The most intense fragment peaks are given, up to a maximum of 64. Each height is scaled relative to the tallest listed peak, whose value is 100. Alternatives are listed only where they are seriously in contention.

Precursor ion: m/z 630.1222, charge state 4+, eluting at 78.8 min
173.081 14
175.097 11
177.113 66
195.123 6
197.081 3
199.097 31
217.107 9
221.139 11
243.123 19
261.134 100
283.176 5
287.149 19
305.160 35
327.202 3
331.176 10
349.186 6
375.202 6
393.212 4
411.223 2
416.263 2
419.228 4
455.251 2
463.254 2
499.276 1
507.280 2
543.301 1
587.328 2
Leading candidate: AFVLIDKQGVVQHLLVNNLAIGR (possible, 60%)
What each peak is:
173.081 14 n/a
175.097 11 n/a
177.113 66 n/a
195.123 6 n/a
197.081 3 n/a
199.097 31 n/a
217.107 9 n/a
221.139 11 n/a
243.123 19 n/a
261.134 100 n/a
283.176 5 n/a
287.149 19 n/a
305.160 35 n/a
327.202 3 n/a
331.176 10 n/a
349.186 6 n/a
375.202 6 n/a
393.212 4 n/a
411.223 2 n/a
416.263 2 y(4)+
419.228 4 n/a
455.251 2 n/a
463.254 2 n/a
499.276 1 n/a
507.280 2 n/a
543.301 1 n/a
587.328 2 n/a

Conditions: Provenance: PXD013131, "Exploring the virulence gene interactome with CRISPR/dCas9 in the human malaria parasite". Source organism: Plasmodium falciparum 3D7. Sample conditions: strain: 3D7. Protease used: trypsin. Mass spectrometer Q Exactive HF-X, fragmentation HCD.